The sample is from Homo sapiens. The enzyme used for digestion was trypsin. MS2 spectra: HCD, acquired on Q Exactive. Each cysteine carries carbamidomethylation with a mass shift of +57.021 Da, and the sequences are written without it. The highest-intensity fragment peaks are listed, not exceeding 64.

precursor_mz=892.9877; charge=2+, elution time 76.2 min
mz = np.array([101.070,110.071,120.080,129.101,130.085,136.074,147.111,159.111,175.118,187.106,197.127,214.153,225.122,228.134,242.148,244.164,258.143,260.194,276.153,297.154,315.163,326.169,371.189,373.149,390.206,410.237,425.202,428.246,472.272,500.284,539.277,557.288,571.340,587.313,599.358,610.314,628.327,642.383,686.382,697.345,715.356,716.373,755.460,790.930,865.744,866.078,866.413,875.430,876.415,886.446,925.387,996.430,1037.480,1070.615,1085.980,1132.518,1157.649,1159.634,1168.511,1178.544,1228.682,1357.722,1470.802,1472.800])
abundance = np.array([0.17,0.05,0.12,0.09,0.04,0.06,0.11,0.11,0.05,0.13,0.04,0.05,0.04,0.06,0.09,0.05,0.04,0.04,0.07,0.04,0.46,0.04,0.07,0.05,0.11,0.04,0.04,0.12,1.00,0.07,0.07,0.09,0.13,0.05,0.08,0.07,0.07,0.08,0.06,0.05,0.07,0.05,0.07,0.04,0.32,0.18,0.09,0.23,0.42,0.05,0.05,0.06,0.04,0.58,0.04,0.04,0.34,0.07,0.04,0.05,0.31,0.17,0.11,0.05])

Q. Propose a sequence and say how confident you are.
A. SVQLEASPAFLAVPVEK - 99%

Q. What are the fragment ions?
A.
147.111	y1
276.153	y2
472.272	y4
571.340	y5
755.460	y7
1070.615	y10
1157.649	y11
1228.682	y12
1357.722	y13
1470.802	y14
187.106	b2
315.163	b3
428.246	b4
557.288	b5
628.327	b6
715.356	b7
129.101	y1-H2O
130.085	y1-NH3
258.143	y2-H2O
790.930	y15-H2O^2+
297.154	b3-H2O
410.237	b4-H2O
539.277	b5-H2O
610.314	b6-H2O
697.345	b7-H2O
866.413	b9-NH3
159.111	a2
197.127	int(VP)
214.153	int(QL-CO)
228.134	int(VQ)
242.148	int(QL)
326.169	int(PVE)
371.189	int(QLE)
500.284	int(PAFLA)
101.070	immonium Q
120.080	immonium F

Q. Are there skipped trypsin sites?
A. Missed cleavages: none.

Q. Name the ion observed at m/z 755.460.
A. m/z 755.460 is labelled y7, which refers to the last 7 residues (LAVPVEK), charge 1+.

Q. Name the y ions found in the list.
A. y1, y2, y4, y5, y7, y10, y11, y12, y13 and y14.